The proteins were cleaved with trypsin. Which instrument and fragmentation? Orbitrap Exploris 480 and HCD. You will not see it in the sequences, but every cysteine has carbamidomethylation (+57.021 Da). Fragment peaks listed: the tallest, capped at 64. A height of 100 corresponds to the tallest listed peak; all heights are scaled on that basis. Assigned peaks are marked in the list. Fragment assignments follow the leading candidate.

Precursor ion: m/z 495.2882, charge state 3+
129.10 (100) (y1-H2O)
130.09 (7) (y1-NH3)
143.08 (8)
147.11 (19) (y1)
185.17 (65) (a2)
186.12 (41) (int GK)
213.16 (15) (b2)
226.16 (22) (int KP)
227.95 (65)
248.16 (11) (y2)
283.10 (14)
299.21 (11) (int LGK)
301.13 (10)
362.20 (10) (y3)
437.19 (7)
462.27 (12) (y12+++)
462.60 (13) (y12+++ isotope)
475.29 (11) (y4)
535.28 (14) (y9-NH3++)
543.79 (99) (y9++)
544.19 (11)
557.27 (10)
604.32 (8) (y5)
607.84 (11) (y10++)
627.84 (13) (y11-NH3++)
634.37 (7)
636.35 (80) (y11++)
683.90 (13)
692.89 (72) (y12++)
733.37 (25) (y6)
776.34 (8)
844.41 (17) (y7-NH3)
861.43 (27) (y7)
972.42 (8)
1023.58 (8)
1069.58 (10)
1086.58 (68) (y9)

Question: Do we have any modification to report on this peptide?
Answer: The answer is no.

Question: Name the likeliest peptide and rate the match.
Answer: VLGKPKQEELNTK - near certain